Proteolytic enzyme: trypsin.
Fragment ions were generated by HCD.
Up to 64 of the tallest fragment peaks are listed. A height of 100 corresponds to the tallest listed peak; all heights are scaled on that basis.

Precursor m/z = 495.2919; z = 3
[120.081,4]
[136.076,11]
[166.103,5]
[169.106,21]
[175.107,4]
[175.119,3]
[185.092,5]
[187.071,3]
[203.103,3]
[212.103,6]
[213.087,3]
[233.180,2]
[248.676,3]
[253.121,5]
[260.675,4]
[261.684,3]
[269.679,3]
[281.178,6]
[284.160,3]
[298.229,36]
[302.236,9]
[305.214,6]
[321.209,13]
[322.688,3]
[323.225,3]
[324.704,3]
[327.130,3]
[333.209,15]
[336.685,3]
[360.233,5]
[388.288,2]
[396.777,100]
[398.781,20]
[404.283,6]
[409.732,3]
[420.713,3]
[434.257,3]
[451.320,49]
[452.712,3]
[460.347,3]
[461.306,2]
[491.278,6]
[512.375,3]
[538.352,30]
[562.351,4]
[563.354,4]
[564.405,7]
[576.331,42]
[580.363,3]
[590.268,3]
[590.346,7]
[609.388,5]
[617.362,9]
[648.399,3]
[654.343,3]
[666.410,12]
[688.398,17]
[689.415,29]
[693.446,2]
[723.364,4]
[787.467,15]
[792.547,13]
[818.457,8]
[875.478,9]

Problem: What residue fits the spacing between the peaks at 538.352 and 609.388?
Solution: The match is alanine (A): gap 71.036, residue mass 71.037.

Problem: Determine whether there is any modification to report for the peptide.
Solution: Yes. The peptide carries the following: a TMTpro tag on the N-terminus and a TMTpro tag on K9.

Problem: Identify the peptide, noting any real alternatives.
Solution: [TMTpro]-VGDIEGASK[TMTpro], 99%

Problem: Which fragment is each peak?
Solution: y1 at 451.320, y2 at 538.352, y2 2+ at 269.679, y3 at 609.388, y4 at 666.410, b1 at 404.283, b2 at 461.306, b3 at 576.331, b4 at 689.415, b5 at 818.457, b6 at 875.478, y2-H2O 2+ at 260.675, y4-H2O at 648.399, y4-H2O 2+ at 324.704, tag ion at 305.214

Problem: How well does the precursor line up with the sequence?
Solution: The m/z calculates to 495.2919, so the error is 0.0 ppm.

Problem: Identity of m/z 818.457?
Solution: The peak at m/z 818.457 is b5: the first 5 residues (VGDIE), charge 1+.

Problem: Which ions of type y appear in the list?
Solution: y1, y2, y3 and y4.